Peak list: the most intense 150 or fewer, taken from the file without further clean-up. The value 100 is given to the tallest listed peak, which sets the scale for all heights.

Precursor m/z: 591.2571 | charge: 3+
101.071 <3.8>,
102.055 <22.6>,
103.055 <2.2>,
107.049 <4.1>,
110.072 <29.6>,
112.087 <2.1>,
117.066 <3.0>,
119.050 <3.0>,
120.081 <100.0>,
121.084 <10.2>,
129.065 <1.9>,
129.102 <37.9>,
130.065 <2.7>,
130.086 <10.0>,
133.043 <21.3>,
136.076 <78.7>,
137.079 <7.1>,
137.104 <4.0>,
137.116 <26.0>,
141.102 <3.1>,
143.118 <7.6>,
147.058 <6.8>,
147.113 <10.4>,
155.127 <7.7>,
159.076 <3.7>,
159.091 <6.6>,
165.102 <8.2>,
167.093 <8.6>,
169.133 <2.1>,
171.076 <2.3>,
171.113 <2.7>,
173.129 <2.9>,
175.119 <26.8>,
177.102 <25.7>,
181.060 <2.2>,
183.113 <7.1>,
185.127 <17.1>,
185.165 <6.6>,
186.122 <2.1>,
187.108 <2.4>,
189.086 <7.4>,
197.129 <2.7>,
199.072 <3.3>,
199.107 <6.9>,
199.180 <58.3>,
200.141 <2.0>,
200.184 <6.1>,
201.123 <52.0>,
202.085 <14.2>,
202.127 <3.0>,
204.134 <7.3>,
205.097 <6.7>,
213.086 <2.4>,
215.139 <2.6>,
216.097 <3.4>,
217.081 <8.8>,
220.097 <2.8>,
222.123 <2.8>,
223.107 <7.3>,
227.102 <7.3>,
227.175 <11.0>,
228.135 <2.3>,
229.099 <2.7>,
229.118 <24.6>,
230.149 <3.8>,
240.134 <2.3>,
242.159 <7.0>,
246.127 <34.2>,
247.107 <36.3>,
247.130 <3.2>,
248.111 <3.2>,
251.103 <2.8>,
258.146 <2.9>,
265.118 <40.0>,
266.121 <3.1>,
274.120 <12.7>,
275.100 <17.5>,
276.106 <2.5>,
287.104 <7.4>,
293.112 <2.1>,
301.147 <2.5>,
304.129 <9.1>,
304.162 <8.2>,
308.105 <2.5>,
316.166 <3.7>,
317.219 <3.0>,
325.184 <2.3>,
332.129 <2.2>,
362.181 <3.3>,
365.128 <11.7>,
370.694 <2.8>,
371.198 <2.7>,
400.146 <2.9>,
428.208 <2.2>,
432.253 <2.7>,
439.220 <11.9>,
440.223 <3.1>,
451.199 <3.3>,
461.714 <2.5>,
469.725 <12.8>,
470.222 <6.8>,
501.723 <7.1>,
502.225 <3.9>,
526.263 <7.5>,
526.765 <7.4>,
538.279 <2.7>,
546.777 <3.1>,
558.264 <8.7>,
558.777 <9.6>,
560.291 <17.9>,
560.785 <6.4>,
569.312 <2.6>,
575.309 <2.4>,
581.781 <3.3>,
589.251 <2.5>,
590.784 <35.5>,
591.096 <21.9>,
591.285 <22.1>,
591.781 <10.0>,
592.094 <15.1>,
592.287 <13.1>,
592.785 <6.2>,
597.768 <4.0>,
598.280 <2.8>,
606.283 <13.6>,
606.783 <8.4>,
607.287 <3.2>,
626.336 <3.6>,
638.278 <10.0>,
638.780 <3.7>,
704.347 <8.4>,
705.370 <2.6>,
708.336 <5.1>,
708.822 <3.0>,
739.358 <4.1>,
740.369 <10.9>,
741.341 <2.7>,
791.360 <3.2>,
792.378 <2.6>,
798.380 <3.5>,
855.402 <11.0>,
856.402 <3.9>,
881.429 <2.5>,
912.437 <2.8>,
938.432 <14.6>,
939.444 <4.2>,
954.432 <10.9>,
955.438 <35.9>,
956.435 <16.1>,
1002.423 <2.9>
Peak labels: immonium F 120.081, immonium Y 136.076, a2 265.118, immonium H 110.072, y1 175.119, a1 102.055, immonium C(cam) 133.043, b2-18 275.100, y9-64(2+) 606.283, y7-64(2+) 469.725, int. GFC[Carbamidomethyl] 365.128, y6 855.402, y5 740.369, immonium F M+1 121.084, y9(2+) 638.278, y8(2+) 558.264, y9-64(2+) M+1 606.783, y2 304.162, y8-64(2+) 526.263, y8-64(2+) M+1 526.765, immonium Y M+1 137.079, y7(2+) 501.723, y7-64(2+) M+1 470.222, y7(2+) M+1 502.225, y6 M+1 856.402, y9(2+) M+1 638.780, y4 626.336, y5-17(2+) 362.181, y9-64(2+) M+2 607.287, a2 M+1 266.121, y7 1002.423, y5(2+) 370.694, y5(2+) M+1 371.198, y3 432.253, b2-18 M+1 276.106, y6(2+) 428.208, b3-18 332.129, immonium R-17 112.087, b2 293.112
Top hit: EYGFC[Carbamidomethyl]IM[Oxidation]DNH[Carbamidomethyl]KER
How sure: leaning, 70%

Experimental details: The analysed material came from Homo sapiens. Sample details: strain: HEK293T; material: nuclear extract pull-down; extract: mononucleosome pull-down, in-gel digest; bait: H2AK119ub1 mononucleosome and unmodified H2A mononucleosome mixed. The proteins were cleaved with trypsin. Precursors were fragmented using HCD; instrument: Q Exactive.